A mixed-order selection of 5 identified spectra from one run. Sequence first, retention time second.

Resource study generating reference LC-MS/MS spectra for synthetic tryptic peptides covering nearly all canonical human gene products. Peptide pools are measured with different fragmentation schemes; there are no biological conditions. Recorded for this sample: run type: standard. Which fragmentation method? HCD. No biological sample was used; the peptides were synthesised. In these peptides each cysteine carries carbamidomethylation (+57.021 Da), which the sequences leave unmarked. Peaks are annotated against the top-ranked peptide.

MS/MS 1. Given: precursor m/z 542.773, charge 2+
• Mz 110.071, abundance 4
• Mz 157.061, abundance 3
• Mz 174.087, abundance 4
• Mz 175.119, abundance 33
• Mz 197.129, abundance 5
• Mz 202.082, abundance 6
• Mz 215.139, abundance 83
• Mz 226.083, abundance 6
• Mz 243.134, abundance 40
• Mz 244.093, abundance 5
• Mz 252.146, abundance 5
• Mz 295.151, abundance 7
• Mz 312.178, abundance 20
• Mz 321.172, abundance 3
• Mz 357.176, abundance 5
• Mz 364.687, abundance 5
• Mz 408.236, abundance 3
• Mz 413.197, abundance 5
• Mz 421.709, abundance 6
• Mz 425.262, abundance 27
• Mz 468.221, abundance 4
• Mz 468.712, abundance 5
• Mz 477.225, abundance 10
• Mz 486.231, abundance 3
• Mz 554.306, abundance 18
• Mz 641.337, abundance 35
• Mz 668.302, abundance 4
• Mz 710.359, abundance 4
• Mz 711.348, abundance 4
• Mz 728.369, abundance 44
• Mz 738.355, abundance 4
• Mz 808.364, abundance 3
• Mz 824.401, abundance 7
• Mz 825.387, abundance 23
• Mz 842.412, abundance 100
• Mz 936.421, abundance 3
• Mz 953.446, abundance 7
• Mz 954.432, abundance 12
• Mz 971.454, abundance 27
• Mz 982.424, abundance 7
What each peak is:
y1 175.119
y2 312.178
y3 425.262
y4 554.306
y5 641.337
y5++ 321.172
y6 728.369
y6++ 364.687
y7 842.412
y7++ 421.709
y8 971.454
y8++ 486.231
b2 243.134
b3 357.176
y2-NH3 295.151
y3-NH3 408.236
y6-H2O 710.359
y6-NH3 711.348
y7-H2O 824.401
y7-NH3 825.387
y7-NH3++ 413.197
y8-H2O 953.446
y8-NH3 954.432
y8-H2O++ 477.225
a2 215.139
internal NS-CO 174.087
internal NS 202.082
internal EN-H2O 226.083
internal EN 244.093
H immonium 110.071
Peptide: LENSSELHR
Confidence: near certain
Other possibilities: -
Recorded at 14.0 min

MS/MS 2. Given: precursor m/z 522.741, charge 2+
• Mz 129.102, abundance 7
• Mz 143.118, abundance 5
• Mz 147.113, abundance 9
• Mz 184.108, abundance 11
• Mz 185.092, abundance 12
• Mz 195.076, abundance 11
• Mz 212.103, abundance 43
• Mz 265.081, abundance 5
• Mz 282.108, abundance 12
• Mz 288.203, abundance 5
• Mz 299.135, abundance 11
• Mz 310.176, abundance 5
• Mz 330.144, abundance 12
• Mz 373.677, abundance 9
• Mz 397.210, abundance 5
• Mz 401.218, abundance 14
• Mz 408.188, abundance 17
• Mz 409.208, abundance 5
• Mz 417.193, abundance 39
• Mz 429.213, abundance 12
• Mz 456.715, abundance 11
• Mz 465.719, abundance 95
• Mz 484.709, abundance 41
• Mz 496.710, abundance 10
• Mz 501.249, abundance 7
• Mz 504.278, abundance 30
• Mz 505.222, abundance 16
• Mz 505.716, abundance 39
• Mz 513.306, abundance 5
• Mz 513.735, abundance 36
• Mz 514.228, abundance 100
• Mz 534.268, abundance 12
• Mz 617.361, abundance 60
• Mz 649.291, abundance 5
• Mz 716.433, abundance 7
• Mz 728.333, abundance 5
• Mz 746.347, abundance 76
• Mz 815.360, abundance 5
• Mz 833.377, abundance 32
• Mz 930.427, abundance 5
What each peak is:
y1 147.113
y2 310.176
y3 397.210
y4 534.268
y5 649.291
y6 746.347
y6++ 373.677
y7 833.377
y7++ 417.193
y8 930.427
y8++ 465.719
b2 212.103
b3 299.135
y1-H2O 129.102
y6-H2O 728.333
y7-H2O 815.360
y7-H2O++ 408.188
y8-H2O++ 456.715
b2-NH3 195.076
b3-NH3 282.108
a2 184.108
precursor-H2O++ 513.735
precursor-NH3++ 514.228
internal PS 185.092
Peptide: NPSPDHSYK
Confidence: near certain
Other possibilities: -
Recorded at 43.9 min

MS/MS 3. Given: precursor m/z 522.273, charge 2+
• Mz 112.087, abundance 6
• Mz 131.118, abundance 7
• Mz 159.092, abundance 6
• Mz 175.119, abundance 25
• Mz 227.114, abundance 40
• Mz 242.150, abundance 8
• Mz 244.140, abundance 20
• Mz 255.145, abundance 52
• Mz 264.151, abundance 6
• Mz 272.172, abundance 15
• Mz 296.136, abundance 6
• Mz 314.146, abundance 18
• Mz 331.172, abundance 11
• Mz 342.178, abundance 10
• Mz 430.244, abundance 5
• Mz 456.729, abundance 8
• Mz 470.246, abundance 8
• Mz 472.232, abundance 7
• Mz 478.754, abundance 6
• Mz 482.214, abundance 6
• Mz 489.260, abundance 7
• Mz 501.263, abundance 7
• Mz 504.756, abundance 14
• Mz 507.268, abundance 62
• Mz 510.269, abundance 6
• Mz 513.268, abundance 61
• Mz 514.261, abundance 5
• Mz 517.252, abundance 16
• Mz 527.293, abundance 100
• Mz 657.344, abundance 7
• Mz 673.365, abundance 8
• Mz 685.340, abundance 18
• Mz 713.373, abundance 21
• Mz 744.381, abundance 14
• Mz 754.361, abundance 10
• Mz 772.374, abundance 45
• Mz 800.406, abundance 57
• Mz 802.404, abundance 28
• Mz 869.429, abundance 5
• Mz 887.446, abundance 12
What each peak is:
y1 175.119
y2 272.172
y4 430.244
y5 527.293
y5++ 264.151
y6 713.373
y7 800.406
y8++ 478.754
b2 244.140
b3 331.172
b4 517.252
b6 685.340
b7 772.374
b8 869.429
y2-NH3 255.145
y3-NH3 342.178
y5-NH3 510.269
y8-NH3++ 470.246
b2-NH3 227.114
b3-NH3 314.146
b7-H2O 754.361
a4 489.260
a6 657.344
a7 744.381
precursor-H2O++ 513.268
R-NH3 immonium 112.087
W immonium 159.092
Peptide: SRSWPASPR
Confidence: near certain
Other possibilities: -
Recorded at 18.1 min

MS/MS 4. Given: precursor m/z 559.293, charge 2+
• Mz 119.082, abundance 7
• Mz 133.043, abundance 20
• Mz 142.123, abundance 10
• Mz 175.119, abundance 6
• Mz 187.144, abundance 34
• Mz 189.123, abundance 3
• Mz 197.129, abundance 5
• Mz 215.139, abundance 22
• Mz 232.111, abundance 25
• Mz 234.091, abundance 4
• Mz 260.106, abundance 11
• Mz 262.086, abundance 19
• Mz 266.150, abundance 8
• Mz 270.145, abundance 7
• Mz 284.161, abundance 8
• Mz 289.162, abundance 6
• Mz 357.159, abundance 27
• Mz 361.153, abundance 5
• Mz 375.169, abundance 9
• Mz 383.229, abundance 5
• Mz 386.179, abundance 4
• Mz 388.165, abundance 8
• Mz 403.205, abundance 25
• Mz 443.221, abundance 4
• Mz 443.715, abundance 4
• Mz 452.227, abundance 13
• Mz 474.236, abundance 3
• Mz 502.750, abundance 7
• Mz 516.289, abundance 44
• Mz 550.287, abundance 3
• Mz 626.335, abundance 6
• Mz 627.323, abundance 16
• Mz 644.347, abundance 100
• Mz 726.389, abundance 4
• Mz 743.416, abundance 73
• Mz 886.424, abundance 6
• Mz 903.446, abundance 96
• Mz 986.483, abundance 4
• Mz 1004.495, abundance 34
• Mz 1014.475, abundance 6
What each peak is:
y1 175.119
y2 289.162
y3 403.205
y4 516.289
y5 644.347
y6 743.416
y7 903.446
y7++ 452.227
y8 1004.495
y8++ 502.750
b2 215.139
b3 375.169
b4 474.236
y3-NH3 386.179
y5-NH3 627.323
y6-NH3 726.389
y7-NH3 886.424
y7-NH3++ 443.715
y8-H2O 986.483
b2-H2O 197.129
b3-H2O 357.159
a2 187.144
precursor-H2O++ 550.287
internal CV-CO 232.111
internal TC-CO 234.091
internal CV 260.106
internal TC 262.086
internal TCV 361.153
internal CVQ 388.165
C(cam) immonium 133.043
Peptide: ITCVQLNNR
Confidence: near certain
Other possibilities: -
Recorded at 22.9 min

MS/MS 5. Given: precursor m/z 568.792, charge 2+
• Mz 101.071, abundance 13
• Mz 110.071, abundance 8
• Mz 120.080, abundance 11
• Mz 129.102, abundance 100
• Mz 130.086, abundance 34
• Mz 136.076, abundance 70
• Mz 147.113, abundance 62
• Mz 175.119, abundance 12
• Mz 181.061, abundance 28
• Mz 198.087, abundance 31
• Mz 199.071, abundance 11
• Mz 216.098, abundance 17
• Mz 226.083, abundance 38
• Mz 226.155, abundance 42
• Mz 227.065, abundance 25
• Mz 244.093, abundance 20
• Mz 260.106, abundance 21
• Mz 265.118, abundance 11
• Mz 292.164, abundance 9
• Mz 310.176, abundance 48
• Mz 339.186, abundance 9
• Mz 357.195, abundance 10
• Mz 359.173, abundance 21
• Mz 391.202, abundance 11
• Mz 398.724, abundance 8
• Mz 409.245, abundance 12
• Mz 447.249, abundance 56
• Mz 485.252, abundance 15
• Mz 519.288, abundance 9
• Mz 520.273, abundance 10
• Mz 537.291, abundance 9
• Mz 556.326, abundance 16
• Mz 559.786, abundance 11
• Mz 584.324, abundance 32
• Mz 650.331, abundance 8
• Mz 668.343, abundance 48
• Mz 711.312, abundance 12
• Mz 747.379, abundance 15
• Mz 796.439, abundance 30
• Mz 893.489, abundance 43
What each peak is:
y1 147.113
y2 310.176
y3 409.245
y5 668.343
y6 796.439
y6++ 398.724
y7 893.489
y7++ 447.249
b2 244.093
y1-H2O 129.102
y1-NH3 130.086
y2-H2O 292.164
y4-NH3 520.273
b2-H2O 226.083
b2-NH3 227.065
b6-NH3 711.312
a1 101.071
a2 216.098
precursor-H2O++ 559.786
internal PK 226.155
internal MQ 260.106
internal PKM 357.195
internal MQV 359.173
internal PKMQ 485.252
internal PKMQV 584.324
Y immonium 136.076
Peptide: QDPKMQVYK
Confidence: near certain
Other possibilities: -
Recorded at 18.3 min